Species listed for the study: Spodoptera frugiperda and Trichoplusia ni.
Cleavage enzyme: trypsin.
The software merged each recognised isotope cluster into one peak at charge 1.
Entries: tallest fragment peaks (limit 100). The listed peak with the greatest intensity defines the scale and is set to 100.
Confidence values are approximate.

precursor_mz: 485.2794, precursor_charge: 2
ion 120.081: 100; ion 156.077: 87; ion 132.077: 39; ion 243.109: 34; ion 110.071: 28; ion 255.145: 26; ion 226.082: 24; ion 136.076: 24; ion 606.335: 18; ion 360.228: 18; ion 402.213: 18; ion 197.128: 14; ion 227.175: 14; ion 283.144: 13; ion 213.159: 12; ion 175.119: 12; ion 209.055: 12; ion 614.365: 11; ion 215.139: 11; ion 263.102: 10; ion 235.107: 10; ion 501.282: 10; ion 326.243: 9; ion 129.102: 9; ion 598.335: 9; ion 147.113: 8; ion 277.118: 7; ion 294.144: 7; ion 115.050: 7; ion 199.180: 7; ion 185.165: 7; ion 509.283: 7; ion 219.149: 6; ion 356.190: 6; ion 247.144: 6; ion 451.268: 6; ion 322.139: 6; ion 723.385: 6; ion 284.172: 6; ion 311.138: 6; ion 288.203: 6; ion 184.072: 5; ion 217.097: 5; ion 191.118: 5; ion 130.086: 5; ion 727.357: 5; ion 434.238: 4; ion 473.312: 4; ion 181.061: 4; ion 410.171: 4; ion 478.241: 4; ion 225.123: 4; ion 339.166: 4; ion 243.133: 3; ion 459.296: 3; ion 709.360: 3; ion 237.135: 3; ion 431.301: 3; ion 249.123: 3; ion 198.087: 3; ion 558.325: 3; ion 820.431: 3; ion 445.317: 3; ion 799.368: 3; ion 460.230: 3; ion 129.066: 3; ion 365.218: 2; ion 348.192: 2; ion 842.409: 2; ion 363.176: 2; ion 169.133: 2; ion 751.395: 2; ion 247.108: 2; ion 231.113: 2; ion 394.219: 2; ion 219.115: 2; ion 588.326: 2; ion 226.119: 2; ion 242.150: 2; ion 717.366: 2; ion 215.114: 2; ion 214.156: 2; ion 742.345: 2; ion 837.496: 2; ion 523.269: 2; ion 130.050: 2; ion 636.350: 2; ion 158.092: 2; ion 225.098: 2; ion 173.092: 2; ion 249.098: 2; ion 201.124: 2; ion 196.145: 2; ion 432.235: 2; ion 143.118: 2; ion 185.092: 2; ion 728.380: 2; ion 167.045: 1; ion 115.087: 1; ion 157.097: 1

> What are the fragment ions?
- 156.077: y1
- 255.145: y2
- 402.213: y3
- 501.282: y4
- 614.365: y5
- 243.109: b2
- 356.190: b3
- 237.135: y2-H2O
- 225.098: b2-H2O
- 226.082: b2-NH3
- 339.166: b3-NH3
- 451.268: b4-H2O
- 215.114: a2
- 185.165: internal-LV-CO
- 199.180: internal-IL-CO
- 213.159: internal-LV
- 214.156: internal-QI-CO
- 219.149: internal-VF-CO
- 227.175: internal-IL
- 242.150: internal-QI
- 247.144: internal-VF
- 326.243: internal-ILV
- 360.228: internal-LVF
- 459.296: internal-LVFV
- 473.312: internal-ILVF
- 110.071: immonium H
- 120.081: immonium F

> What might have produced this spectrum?
NQILVFVH
P(correct): 99%
Lower-ranked matches: n/a

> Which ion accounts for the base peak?
m/z 120.081 = immonium F; the immonium ion of phenylalanine.

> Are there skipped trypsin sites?
The peptide contains none.